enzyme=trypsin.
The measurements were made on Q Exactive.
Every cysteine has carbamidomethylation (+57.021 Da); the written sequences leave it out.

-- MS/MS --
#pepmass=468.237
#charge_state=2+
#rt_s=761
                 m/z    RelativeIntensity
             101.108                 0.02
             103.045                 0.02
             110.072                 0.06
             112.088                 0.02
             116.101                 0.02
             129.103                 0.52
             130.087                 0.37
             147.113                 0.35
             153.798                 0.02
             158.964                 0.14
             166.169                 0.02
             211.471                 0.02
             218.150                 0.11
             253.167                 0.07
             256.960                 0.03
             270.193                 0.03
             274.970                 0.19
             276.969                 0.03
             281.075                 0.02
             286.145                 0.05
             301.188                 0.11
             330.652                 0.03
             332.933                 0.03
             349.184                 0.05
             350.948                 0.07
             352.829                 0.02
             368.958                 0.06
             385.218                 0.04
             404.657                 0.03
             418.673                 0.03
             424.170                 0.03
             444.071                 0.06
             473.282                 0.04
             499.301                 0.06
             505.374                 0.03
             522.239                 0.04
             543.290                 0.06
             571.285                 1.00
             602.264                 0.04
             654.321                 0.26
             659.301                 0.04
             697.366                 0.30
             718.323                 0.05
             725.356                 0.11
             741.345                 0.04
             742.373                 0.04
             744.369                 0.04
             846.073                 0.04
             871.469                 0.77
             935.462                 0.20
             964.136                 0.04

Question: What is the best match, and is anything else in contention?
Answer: IRDADM[Oxidation]AK (good)

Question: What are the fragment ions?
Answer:
b5: 571.285
y1-H2O: 129.103
y1-NH3: 130.087
y1: 147.113
b6-CH4SO: 654.321
precursor: 935.462
y2: 218.150
y3-CH4SO: 301.188
b7-CH4SO: 725.356
b2-NH3: 253.167
a5: 543.290
b6: 718.323
b5 2+: 286.145
b3: 385.218
b2: 270.193
Imm-R-NH3: 112.088
Imm-K: 101.108

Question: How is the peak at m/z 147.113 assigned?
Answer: Peak m/z 147.113 -> y1: the last residue (K), charge 1+.